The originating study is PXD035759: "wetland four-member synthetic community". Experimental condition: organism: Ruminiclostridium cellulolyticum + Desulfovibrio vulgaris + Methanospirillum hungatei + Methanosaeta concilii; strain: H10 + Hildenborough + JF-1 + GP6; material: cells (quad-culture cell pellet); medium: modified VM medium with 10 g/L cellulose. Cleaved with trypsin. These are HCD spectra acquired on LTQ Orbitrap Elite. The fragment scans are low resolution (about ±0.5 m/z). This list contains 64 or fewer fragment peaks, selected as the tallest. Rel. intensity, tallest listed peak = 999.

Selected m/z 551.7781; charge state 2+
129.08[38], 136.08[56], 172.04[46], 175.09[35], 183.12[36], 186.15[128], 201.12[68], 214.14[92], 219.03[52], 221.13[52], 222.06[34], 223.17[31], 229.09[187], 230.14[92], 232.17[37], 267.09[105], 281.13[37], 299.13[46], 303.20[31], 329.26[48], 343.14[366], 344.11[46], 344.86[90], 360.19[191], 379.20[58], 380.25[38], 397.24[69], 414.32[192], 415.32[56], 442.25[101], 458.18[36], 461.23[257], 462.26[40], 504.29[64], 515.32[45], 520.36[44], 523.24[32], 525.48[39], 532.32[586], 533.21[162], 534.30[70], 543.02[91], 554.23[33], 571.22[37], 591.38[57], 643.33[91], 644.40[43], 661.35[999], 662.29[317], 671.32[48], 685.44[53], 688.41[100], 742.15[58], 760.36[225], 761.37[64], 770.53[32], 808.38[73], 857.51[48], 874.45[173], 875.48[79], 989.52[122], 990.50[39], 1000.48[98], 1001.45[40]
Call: LDNVEATGAGR
Confidence: 99%
Mods: none | Precursor error: +0.2 ppm | Share of listed intensity explained: 70% | Measured neutral mass: 1101.542 Da | Order taken from the database: none
Interpreted peaks:
175.09	y1
201.12	a2
214.14	y2-18
229.09	b2
232.17	y2
303.20	y3
343.14	b3
360.19	y4
414.32	a4
442.25	b4
461.23	y5
462.26	y5+i
515.32	y6-17
532.32	y6
533.21	y6+i
543.02	precursor-18^2
554.23	b5-17
571.22	b5
643.33	y7-18
644.40	y7-18+i
661.35	y7
662.29	y7+i
760.36	y8
761.37	y8+i
857.51	y9-17
874.45	y9
875.48	y9+i
989.52	y10
990.50	y10+i